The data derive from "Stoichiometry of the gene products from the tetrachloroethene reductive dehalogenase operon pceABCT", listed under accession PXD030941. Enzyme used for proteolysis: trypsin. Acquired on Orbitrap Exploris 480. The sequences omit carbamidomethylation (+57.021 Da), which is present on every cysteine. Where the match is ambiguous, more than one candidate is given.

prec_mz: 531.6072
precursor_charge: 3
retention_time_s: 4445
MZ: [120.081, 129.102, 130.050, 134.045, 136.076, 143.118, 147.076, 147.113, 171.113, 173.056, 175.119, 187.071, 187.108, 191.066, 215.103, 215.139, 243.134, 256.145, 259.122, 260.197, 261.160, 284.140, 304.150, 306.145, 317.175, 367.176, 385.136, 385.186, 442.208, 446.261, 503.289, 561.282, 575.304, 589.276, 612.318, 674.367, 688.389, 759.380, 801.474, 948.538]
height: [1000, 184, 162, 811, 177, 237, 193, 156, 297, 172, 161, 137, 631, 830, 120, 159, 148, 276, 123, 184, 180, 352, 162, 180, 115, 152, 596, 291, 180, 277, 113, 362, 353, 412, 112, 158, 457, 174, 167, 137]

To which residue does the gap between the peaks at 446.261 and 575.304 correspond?
Delta = 129.043; match: glutamate (E) (residue mass 129.043).

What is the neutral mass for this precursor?
1591.800 Da, the result of (m/z minus 1.00728) times 3.

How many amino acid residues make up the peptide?
It has 14 residues.

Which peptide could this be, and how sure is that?
DVDSVEFLLEGELK
Match confidence: 99%

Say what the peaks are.
147.113  y1 +K
260.197  y2 +L
446.261  y4 +GE
575.304  y5 +E
688.389  y6 +L
801.474  y7 +L
948.538  y8 +F
215.103  b2 +DV
129.102  y1-18
187.108  a2
503.289  int. EFLL
120.081  imm. F

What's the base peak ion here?
The peak at m/z 120.081 is the ion imm. F, which here means the immonium ion of phenylalanine.